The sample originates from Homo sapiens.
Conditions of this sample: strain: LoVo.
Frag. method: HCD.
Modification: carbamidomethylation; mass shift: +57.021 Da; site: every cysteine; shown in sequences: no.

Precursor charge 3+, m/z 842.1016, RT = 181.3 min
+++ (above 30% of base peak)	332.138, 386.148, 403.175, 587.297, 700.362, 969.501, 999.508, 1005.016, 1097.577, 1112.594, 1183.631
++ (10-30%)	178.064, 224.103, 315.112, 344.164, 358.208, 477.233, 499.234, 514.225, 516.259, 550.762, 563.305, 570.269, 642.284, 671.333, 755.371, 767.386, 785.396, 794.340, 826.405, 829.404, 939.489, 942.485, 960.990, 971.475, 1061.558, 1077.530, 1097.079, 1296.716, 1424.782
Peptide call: [+43.0058]-CKALAPTWEQLALGLEHSETVK (secure, 99%)
Modified residues: carbamylation on the N-terminus
Calculated mass: 2523.2792 Da
Mass error: +1.5 ppm
Bond coverage: 15 of 21
Observed mass: 2523.283 Da
Labelled peaks: 563.305 -> y5, 700.362 -> y6, 829.404 -> y7, 942.485 -> y8, 999.508 -> y9, 1112.594 -> y10, 1183.631 -> y11, 1296.716 -> y12, 1424.782 -> y13, 969.501 -> y17(2+), 1005.016 -> y18(2+), 1061.558 -> y19(2+), 1097.079 -> y20(2+), 332.138 -> b2, 403.175 -> b3, 516.259 -> b4, 587.297 -> b5, 785.396 -> b7, 971.475 -> b8, 550.762 -> b9(2+), 671.333 -> b11(2+), 960.990 -> y17-17(2+), 315.112 -> b2-17, 386.148 -> b3-17, 499.234 -> b4-17, 570.269 -> b5-17, 767.386 -> b7-18, 477.233 -> b8-18(2+), 514.225 -> internal PTWE, 642.284 -> internal PTWEQ, 755.371 -> internal PTWEQL, 1097.577 -> y20(2+) iso1